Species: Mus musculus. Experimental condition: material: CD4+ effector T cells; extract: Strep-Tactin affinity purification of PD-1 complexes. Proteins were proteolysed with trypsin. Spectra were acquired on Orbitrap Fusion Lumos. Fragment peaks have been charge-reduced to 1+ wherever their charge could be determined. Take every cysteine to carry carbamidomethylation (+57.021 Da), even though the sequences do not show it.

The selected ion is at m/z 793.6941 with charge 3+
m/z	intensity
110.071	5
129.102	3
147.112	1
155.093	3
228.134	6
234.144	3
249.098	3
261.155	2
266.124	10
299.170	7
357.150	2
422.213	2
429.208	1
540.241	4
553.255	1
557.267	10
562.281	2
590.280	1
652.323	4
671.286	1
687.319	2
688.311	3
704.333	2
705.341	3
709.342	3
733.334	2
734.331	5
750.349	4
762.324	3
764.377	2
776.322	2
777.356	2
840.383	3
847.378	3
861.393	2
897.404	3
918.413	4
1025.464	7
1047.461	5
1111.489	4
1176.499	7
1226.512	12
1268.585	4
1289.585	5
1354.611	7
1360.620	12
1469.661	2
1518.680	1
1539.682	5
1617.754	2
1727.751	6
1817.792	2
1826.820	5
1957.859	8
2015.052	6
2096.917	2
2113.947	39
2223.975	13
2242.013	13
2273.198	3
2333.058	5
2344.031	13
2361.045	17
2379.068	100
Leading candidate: no reliable match
Neutral mass: 2378.060 Da